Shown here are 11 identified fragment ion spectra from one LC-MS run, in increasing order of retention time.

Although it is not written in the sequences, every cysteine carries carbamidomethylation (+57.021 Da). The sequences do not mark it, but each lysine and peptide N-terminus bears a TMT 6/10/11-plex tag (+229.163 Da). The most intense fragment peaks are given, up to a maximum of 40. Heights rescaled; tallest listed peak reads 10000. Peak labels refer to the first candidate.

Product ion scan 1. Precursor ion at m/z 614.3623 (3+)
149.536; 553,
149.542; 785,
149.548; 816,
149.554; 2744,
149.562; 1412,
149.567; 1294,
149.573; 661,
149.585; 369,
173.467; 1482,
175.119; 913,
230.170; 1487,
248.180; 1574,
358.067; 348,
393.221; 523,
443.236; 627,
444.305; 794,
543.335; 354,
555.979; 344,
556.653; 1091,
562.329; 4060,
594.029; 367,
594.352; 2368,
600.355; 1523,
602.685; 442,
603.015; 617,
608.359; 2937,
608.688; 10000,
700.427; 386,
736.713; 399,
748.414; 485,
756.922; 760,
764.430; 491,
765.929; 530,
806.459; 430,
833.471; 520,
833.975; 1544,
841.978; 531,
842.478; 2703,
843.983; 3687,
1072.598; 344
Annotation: y1 (175.119), cleaved tag (230.170), y7++ (393.221), y4 (443.236), parent-H2O+++ (608.359), parent-NH3+++ (608.688), y12-NH3++ (748.414), y12++ (756.922)
Sequence: VGKPSEVSRPGNR (90%)
Chemical formula: C73[13C]8H139N23[15N]2O23; Explained intensity: 33%; Bonds covered: 4 of 12; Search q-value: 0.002; Protein match: chitin synthase (CTHT_0030070, G0S3N9)

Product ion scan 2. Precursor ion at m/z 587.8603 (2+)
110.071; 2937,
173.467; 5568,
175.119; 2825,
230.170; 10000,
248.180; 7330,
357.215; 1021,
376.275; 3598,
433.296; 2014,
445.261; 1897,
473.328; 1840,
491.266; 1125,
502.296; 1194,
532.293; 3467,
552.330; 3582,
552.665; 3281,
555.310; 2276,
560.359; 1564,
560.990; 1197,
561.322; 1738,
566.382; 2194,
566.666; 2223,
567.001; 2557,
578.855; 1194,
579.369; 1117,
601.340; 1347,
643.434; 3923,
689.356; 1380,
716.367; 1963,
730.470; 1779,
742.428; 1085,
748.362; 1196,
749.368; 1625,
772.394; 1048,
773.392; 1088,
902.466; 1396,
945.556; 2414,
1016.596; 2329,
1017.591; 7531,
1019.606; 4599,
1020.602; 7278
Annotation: cleaved tag (230.170), y1 (376.275), y2 (433.296), b2 (445.261), b3 (532.293), parent-H2O++ (578.855), y4 (643.434), y5 (730.470), b5 (742.428)
Sequence: SQSPIGK (98%)
Chemical formula: C46[13C]8H93N11[15N]2O15; Explained intensity: 26%; Bonds covered: 4 of 6; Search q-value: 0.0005; Protein match: Putative nuclear fusion protein (CTHT_0053160, G0SDV8)

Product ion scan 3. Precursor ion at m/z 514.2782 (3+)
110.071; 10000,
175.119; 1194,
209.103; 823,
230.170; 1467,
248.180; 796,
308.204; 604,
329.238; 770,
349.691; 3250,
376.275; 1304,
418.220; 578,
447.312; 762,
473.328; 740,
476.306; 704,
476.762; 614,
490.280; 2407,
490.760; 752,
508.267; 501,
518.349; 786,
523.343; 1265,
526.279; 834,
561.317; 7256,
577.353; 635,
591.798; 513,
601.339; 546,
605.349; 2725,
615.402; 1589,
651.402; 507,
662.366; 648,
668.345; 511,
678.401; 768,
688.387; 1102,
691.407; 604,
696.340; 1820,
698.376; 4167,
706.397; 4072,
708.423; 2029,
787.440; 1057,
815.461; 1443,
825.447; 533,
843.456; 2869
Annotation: H immonium (110.071), y1 (175.119), internal HA (209.103), cleaved tag (230.170), b1 (329.238), y6++ (349.691), y7++ (418.220), b2 (476.306), y4 (490.280), b6++ (490.760), b7++ (526.279), y5 (561.317), a3 (577.353), b8++ (591.798), b3 (605.349), a4 (678.401), b4-H2O (688.387), y6 (698.376), b4 (706.397), a5 (815.461), b5-H2O (825.447), b5 (843.456)
Sequence: VFETHHAMIAR (99%)
Chemical formula: C66[13C]4H110N19[15N]O17S; Explained intensity: 75%; Bonds covered: 9 of 10; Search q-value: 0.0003; Protein match: Isoleucine--tRNA ligase, cytoplasmic (CTHT_0007350, G0RYN8)
Likely also present: EIEVSHPAAK/3 at m/z 513.64, with y1 (376.275), y2 (447.312), y3 (518.349), b3 (601.339), y4 (615.402), b5 (787.440)

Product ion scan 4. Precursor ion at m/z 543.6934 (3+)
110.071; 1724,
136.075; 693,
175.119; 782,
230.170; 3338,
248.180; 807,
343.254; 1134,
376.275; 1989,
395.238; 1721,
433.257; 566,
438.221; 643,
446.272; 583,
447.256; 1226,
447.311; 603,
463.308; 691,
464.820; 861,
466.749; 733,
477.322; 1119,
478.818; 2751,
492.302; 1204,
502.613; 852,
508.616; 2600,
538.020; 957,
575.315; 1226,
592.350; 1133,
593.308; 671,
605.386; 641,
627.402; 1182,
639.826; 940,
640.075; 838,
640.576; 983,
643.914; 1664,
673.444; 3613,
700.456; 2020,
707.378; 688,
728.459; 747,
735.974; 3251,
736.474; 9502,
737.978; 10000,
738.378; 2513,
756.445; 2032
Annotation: cleaved tag (230.170), b1 (343.254), y1 (376.275), y2 (463.308), b4++ (478.818), parent-NH3+++ (538.020), b7++ (627.402), y7++ (643.914), y4 (673.444)
Sequence: LQQKPLSK (98%)
Chemical formula: C66[13C]12H136N15[15N]3O18; Explained intensity: 24%; Bonds covered: 4 of 7; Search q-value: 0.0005; Protein match: Putative RNA splicing factor (CTHT_0010050, G0S0H6)
Likely also present: IVGQEHYEVATR/3 at m/z 544.30, with y1 (175.119), y4 (446.272), y5 (575.315), y6 (738.378), b5 (756.445)

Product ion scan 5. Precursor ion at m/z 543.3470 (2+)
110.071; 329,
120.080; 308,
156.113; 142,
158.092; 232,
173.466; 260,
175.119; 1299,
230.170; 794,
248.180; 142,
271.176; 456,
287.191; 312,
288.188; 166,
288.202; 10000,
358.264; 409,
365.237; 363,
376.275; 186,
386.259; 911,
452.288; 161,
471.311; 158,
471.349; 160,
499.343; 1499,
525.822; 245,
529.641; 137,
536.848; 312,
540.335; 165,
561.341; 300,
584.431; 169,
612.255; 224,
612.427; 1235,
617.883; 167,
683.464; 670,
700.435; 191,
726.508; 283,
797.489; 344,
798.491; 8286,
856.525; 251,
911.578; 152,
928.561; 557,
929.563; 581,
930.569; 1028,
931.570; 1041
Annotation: y1-NH3 (158.092), y1 (175.119), cleaved tag (230.170), y2-NH3 (271.176), b1 (287.191), y2 (288.202), a2 (358.264), b2 (386.259), a3 (471.349), b3 (499.343), a4 (584.431), b4 (612.427), b5 (683.464), y6 (700.435), b6 (798.491), b7 (911.578)
Sequence: GVLIADIR (99%)
Chemical formula: C46[13C]4H89N12[15N]O13; Explained intensity: 77%; Bonds covered: 7 of 7; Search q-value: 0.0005; Protein match: Putative lipid-binding protein (CTHT_0056130, G0SC68)

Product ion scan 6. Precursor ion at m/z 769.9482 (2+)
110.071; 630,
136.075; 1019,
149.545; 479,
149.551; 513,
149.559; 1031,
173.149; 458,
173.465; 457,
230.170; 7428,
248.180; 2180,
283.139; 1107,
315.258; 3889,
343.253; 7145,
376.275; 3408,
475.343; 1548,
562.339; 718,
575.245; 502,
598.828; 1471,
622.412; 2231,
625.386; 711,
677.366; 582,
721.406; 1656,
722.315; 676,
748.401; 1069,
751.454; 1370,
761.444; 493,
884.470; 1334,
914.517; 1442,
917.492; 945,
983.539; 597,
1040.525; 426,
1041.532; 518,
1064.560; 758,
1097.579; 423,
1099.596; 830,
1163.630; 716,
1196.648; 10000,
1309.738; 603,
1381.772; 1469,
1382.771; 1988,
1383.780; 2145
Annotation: Y immonium (136.075), cleaved tag (230.170), internal PGQ (283.139), a1 (315.258), b1 (343.253), y1 (376.275), y2 (475.343), internal PGQYE (575.245), y8++ (598.828), y3 (622.412), b4 (625.386), internal PGQYEF (722.315), y4 (751.454), parent-NH3++ (761.444), y5 (914.517), b6 (917.492), b7 (1064.560), y7 (1099.596), b8 (1163.630), y8 (1196.648)
Sequence: LPGQYEFVK (99%)
Chemical formula: C68[13C]8H117N13[15N]2O18; Explained intensity: 71%; Bonds covered: 7 of 8; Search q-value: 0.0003; Protein match: Uncharacterized protein (CTHT_0013790, G0S1J2)

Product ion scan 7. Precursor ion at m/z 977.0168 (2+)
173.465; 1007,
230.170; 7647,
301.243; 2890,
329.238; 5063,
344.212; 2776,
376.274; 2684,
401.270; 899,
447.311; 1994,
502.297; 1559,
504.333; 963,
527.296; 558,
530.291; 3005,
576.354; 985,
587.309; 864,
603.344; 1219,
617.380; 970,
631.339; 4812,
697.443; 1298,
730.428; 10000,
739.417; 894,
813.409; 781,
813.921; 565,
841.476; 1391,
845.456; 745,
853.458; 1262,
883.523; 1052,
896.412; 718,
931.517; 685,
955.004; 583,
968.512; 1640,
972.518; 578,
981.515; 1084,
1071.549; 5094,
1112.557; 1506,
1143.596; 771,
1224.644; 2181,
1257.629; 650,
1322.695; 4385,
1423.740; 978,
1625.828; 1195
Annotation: cleaved tag (230.170), b1 (344.212), y1 (376.274), y2 (447.311), a2 (502.297), b2 (530.291), y3 (576.354), a3 (603.344), b3 (631.339), y4 (739.417), b5 (841.476), y5 (853.458), parent-NH3++ (968.512), b6 (972.518), y6 (981.515), y7 (1112.557), y9 (1322.695), y10 (1423.740)
Sequence: NWTPIMQNYEAK (99%)
Chemical formula: C83[13C]8H139N19[15N]2O24S; Explained intensity: 51%; Bonds covered: 10 of 11; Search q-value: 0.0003; Protein match: alanine--glyoxylate transaminase (CTHT_0002380, G0RZB6)
Likely also present: VPLGTWPEDPEQK/2 at m/z 977.54, with y2 (504.333), b5 (697.443), y4 (730.428), y5 (845.456), b6 (883.523), y7 (1071.549), b9 (1224.644), y8 (1257.629), y12 (1625.828)

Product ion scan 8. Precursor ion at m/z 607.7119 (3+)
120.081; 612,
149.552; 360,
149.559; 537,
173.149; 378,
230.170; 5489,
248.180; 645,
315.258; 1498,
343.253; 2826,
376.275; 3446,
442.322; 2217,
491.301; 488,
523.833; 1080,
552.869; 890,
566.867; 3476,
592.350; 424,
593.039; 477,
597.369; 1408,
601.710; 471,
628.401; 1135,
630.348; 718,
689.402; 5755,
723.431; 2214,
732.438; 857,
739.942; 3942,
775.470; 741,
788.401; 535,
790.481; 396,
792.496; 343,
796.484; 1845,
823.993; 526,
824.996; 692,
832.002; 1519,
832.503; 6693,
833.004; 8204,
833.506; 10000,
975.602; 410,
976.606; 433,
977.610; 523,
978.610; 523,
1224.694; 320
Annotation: F immonium (120.081), cleaved tag (230.170), a1 (315.258), b1 (343.253), y1 (376.275), b2 (442.322), y2 (491.301), y5++ (523.833), b5++ (566.867), y3 (592.350), y6++ (597.369), parent-H2O+++ (601.710), b3 (628.401), y4 (689.402), b8++ (723.431), y8++ (739.942), b4 (775.470), internal VWFK (790.481)
Sequence: IVWFKPTDK (99%)
Chemical formula: C80[13C]12H144N15[15N]3O19; Explained intensity: 50%; Bonds covered: 8 of 8; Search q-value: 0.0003; Protein match: RNB domain-containing protein (CTHT_0027950, G0S7F4)

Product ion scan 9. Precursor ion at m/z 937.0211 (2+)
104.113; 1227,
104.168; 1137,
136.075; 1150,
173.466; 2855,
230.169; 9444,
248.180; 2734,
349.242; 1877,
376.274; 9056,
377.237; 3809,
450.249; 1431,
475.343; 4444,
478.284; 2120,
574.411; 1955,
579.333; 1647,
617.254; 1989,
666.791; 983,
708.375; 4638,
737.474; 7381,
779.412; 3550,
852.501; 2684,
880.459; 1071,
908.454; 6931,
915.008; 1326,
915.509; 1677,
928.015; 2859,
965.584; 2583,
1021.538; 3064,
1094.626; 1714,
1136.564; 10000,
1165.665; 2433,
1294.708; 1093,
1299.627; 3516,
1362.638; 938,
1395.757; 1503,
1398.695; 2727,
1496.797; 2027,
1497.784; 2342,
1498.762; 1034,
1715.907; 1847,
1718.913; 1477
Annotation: Y immonium (136.075), cleaved tag (230.169), a1 (349.242), y1 (376.274), b1 (377.237), y2 (475.343), b2 (478.284), y3 (574.411), b3 (579.333), b4 (708.375), y4 (737.474), b5 (779.412), y5 (852.501), a6 (880.459), b6 (908.454), parent-H2O++ (928.015), y6 (965.584), b7 (1021.538), y7 (1094.626), b8 (1136.564), y8 (1165.665), y9 (1294.708), b9 (1299.627), y10 (1395.757), b10 (1398.695), y11 (1496.797)
Sequence: FTTEAEIDYVVK (99%)
Chemical formula: C81[13C]8H139N15[15N]2O26; Explained intensity: 81%; Bonds covered: 11 of 11; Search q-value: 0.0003; Protein match: cysteine desulfurase (CTHT_0051230, G0SDB9)

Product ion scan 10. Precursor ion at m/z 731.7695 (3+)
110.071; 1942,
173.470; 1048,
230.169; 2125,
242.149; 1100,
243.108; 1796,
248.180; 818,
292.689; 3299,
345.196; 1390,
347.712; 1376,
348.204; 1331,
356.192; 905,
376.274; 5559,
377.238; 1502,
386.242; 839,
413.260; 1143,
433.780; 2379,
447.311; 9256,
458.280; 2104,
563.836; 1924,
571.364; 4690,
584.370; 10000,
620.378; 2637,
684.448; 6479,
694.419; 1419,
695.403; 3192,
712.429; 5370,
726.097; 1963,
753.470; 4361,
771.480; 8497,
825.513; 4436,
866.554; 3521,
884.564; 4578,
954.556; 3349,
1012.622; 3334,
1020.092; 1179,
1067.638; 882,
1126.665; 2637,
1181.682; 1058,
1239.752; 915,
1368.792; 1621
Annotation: H immonium (110.071), cleaved tag (230.169), internal IQ (242.149), internal QN (243.108), y3++ (292.689), b1 (345.196), y4-NH3++ (348.204), internal IQN (356.192), y1 (376.274), y5++ (413.260), y2 (447.311), b2 (458.280), b3 (571.364), y3 (584.370), b4 (684.448), y4-H2O (694.419), y4-NH3 (695.403), y4 (712.429), parent-NH3+++ (726.097), b5-H2O (753.470), b5 (771.480), y5 (825.513), b6-H2O (866.554), b6 (884.564), y6 (954.556), b7 (1012.622), y7 (1067.638), b8 (1126.665), y8 (1181.682), b9 (1239.752), b10 (1368.792)
Sequence: DIILSIQNLEIQHAK (99%)
Chemical formula: C93[13C]8H171N23[15N]2O28; Explained intensity: 88%; Bonds covered: 14 of 14; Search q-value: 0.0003; Protein match: Uncharacterized protein (CTHT_0002710, G0RZE8)

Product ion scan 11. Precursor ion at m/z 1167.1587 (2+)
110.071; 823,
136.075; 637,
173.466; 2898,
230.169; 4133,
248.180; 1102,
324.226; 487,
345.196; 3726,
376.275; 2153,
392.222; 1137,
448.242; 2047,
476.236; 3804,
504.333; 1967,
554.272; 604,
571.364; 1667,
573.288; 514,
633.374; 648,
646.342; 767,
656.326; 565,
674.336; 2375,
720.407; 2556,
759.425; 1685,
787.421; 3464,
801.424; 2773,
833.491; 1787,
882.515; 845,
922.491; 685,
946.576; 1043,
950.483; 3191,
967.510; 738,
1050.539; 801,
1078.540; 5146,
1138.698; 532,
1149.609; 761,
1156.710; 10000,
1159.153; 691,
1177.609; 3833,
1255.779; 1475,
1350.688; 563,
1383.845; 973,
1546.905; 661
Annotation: Y immonium (136.075), cleaved tag (230.169), internal PLL (324.226), b1 (345.196), y1 (376.275), a2 (448.242), b2 (476.236), y2 (504.333), b3 (573.288), y3 (633.374), a4 (646.342), b4-H2O (656.326), b4 (674.336), y4 (720.407), a5 (759.425), b5 (787.421), y5 (833.491), a6 (922.491), y6 (946.576), b6 (950.483), b7 (1078.540), y8-H2O (1138.698), a8 (1149.609), y8 (1156.710), b8 (1177.609), y9 (1255.779), y10 (1383.845), y11 (1546.905)
Sequence: DMPTIYQVPLLLSEQK (99%)
Chemical formula: C101[13C]8H179N21[15N]2O30S; Explained intensity: 81%; Bonds covered: 14 of 15; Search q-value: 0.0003; Protein match: CTP synthase (CTHT_0000390, G0RXU2)

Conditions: Sample species: Thermochaetoides thermophila. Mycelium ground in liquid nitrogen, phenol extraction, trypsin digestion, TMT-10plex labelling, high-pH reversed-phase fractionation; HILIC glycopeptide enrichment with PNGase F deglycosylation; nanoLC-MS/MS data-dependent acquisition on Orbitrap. Sample conditions: strain: CGMCC 3.17990; material: mycelium; medium: CCM medium; time: 3 days growth; temperature: 30, 50 and 55 °C mixed in one TMT set; fraction: 13. Cleavage enzyme: trypsin. Instrument: Q Exactive Plus (fragmentation by HCD).